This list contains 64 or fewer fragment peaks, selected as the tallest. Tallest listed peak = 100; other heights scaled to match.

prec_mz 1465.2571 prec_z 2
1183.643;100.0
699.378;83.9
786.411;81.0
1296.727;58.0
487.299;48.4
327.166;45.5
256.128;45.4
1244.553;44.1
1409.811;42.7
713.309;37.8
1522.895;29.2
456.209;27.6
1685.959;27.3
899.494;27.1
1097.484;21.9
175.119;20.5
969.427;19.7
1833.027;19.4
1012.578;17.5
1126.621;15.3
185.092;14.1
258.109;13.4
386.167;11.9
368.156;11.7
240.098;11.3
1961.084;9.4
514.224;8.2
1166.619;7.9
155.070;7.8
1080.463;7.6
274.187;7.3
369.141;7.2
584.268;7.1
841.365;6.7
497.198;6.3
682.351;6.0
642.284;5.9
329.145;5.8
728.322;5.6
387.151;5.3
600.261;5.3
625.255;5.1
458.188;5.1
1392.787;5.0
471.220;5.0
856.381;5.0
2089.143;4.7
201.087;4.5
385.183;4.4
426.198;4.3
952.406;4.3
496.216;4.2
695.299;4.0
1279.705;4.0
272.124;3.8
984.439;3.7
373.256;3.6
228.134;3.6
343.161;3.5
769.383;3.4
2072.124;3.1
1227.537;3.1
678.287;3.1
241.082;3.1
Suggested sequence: [Acetyl]-AAAAEQEQQQFYLLLGNLLSPDNVVR, 0.99
Modifications: acetylation on the N-terminus; Molecular formula: C130H205N35O42; Monoisotopic mass: 2928.4981 Da; Share of listed intensity explained: 94%; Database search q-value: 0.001; Protein: Importin-5 (IPO5, A0A9F2QA88); Location: 2-27; Taxon: Python bivittatus; Precursor neutral mass: 2928.500 Da
Peak identities:
- y1, 175.119
- b2, 185.092
- internal AE, 201.087
- a3, 228.134
- internal EQ-18, 240.098
- b3, 256.128
- internal EQ, 258.109
- internal AAE, 272.124
- y2, 274.187
- b4, 327.166
- internal AEQ, 329.145
- internal AAAE, 343.161
- internal QEQ-18, 368.156
- internal EQE-18, 369.141
- y3, 373.256
- internal QQQ, 385.183
- internal QEQ, 386.167
- internal EQE, 387.151
- internal PDNV, 426.198
- b5, 456.209
- internal AEQE, 458.188
- y4, 487.299
- internal QEQQ, 514.224
- b6, 584.268
- y6-17, 682.351
- b7-18, 695.299
- y6, 699.378
- b7, 713.309
- y7-17, 769.383
- y7, 786.411
- b8, 841.365
- y8, 899.494
- b9-17, 952.406
- b9, 969.427
- y9, 1012.578
- b10-17, 1080.463
- b10, 1097.484
- y10, 1126.621
- y11-17, 1166.619
- y11, 1183.643
- b11-17, 1227.537
- b11, 1244.553
- y12-17, 1279.705
- y12, 1296.727
- y13-17, 1392.787
- y13, 1409.811
- y14, 1522.895
- y15, 1685.959
- y16, 1833.027
- y17, 1961.084
- y18-17, 2072.124
- y18, 2089.143

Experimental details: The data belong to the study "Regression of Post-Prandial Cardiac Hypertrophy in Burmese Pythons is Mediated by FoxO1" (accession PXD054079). The sample was sourced from Python bivittatus. Sample conditions: material: heart ventricle tissue; mixed: pooled feeding timepoints (TMT multiplex). Peptides were produced with trypsin as the protease. Analysis was carried out on Q Exactive HF-X. Note that fragments of known charge are reported as if singly charged.